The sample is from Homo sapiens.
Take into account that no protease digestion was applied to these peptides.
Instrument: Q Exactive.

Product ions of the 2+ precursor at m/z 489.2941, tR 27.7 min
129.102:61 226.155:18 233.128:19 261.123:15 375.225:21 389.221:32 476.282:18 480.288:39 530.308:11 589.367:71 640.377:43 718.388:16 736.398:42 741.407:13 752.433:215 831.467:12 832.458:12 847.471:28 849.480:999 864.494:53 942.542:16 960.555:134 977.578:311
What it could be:
  KPYIRTSL (confidence 95%)
Chemical formula: C45H76N12O12
Calculated mass: 976.5706 Da
Share of listed intensity explained: 81%
Cleavages seen: 4 of 7
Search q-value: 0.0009
Species: Homo sapiens
Order taken from the database: R5-L8
Fragment matches:
849.480: y7
977.578: prec
752.433: y6
589.367: y5
480.288: prec-H2O^2
389.221: b3
233.128: internal-PY-CO
476.282: y4
226.155: b2
718.388: internal-PYIRTS
261.123: internal-PY
832.458: y7-NH3
831.467: y7-H2O
530.308: internal-PYIR